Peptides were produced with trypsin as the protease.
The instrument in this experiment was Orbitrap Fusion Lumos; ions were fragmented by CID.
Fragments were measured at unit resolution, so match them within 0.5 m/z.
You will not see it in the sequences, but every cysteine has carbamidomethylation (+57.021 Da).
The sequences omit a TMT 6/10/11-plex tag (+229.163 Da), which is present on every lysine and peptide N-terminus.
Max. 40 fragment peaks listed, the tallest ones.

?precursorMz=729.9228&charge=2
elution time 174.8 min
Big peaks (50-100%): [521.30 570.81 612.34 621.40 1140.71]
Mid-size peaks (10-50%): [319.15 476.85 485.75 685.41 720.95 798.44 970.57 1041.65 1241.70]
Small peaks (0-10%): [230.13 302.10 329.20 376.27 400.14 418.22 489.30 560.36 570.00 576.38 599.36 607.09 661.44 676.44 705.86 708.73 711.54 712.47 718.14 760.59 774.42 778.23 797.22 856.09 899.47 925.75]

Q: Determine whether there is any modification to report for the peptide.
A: Nope.

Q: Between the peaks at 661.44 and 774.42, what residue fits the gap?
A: That is a gap of 112.98, so it matches leucine or isoleucine (L/I) (residue mass 113.08).

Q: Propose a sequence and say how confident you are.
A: INEVLTAAVTQA
Estimated probability: 99%

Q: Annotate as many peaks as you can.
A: 1140.71 [b(9)]; 1041.65 [b(8)]; 720.95 [p-H2O++]; 970.57 [b(7)]; 1241.70 [b(10)]; 319.15 [y(3)]; 685.41 [b(4)]; 798.44 [b(5)]; 489.30 [y(5)]; 899.47 [b(6)]; 661.44 [y(7)]; 418.22 [y(4)]; 774.42 [y(8)]; 560.36 [y(6)]; 302.10 [y(3)-NH3]; 400.14 [y(4)-H2O]

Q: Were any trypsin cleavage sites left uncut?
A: No missed sites.